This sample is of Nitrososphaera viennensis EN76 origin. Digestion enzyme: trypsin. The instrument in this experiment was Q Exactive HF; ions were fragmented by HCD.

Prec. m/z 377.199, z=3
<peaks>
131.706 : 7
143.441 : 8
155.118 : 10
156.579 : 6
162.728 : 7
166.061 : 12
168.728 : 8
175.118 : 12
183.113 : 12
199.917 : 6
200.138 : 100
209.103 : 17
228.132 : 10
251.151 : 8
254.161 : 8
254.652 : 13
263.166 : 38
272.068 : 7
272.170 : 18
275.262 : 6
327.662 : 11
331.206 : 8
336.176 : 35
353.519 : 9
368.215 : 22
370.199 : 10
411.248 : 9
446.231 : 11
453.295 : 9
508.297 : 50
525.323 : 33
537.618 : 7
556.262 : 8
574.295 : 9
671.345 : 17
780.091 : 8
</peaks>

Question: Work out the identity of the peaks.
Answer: y1 (175.12); b2 (209.10); y6-NH3++ (327.66); y3 (331.21); y6++ (336.18); y9+++ (353.52); y4 (446.23); y5 (574.30); y6 (671.35)

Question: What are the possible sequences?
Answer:
1) AHIHPQDVGR 99%